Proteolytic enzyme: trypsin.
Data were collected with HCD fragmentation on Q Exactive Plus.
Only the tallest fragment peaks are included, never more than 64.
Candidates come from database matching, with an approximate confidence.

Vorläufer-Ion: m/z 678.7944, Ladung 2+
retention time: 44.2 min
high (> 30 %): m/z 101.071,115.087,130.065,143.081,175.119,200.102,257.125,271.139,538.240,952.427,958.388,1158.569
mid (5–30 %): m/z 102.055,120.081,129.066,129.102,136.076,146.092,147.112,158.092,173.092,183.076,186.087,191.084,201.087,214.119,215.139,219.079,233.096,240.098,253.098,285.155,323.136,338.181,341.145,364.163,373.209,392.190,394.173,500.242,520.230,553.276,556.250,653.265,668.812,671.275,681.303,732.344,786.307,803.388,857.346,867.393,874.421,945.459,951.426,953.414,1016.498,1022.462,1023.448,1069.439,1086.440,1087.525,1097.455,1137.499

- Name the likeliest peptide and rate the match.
  * AAQQTADDW[+31.9898]YR [0.90]

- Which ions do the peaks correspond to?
  101.071 [imm. Q], 143.081 [b2], 175.119 [y1], 271.139 [b3], 538.240 [y3-H2O], 115.087 [a2], 958.388 [y7], 136.076 [imm. Y], 857.346 [y6], 338.181 [y2], 671.275 [y4], 158.092 [y1-NH3], 556.250 [y3], 786.307 [y5], 553.276 [b6-H2O], 1086.440 [y8], 500.242 [b5], 653.265 [y4-H2O]